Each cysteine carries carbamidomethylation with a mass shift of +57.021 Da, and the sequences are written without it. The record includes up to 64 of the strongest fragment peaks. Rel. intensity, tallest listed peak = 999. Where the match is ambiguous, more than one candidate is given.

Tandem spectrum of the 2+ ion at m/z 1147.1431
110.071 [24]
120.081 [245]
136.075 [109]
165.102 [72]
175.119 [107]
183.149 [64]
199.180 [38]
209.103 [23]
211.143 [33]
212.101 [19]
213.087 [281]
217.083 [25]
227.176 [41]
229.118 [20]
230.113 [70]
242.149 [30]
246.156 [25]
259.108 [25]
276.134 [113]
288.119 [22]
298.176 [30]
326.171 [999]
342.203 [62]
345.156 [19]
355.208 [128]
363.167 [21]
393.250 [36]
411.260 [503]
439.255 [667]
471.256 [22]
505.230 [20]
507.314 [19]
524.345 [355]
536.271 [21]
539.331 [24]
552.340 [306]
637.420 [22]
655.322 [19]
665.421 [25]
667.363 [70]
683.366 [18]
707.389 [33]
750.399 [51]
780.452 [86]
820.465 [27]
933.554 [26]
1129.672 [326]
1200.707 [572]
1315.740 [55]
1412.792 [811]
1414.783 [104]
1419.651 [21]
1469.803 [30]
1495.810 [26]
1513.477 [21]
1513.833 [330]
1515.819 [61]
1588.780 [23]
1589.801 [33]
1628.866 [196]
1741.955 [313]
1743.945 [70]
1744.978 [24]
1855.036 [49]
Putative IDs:
#1 LPDLILDTPDAPVLLSNFIAR (almost certain, 99%)
Modifications: none | Elemental formula: C106H173N25O31 | Calculated monoisotopic mass: 2292.2729 Da | Explained intensity: 84% | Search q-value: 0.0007 | Residues whose order the peaks leave open: L1-P2, P12-V13, S16-I19
Ion assignments: 326.171: b3+, 1412.792: y13+, 439.255: b4+, 1200.707: y11+, 411.260: a4+, 524.345: a5+, 1513.833: y14+, 1129.672: y10+, 1741.955: y16+, 552.340: b5+, 213.087: int PD, 120.081: immonium F, 1628.866: y15+, 175.119: y1+, 780.452: b7+, 667.363: int PDLILD, 183.149: a2+, 342.203: int DLI, 1315.740: y12+, 1855.036: y17+, 227.176: int LI, 199.180: int LI-CO, 707.389: y6+, 211.143: b2+, 298.176: a3+, 820.465: y7+, 1495.810: y14-H2O+, 933.554: y8+, 665.421: b6+, 217.083: int DT, 246.156: y2+, 229.118: int DL

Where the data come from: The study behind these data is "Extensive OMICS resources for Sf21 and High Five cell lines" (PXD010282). Organisms in this study: Spodoptera frugiperda and Trichoplusia ni. Conditions of this sample: strain: Sf21; material: cells; extract: tryptic peptides, high pH reversed-phase prefractionated; method: MaxQuant Andromeda peak list, HCD FTMS. enzyme=trypsin. Processing: isotope clusters collapsed and converted to charge 1; other peaks left as measured.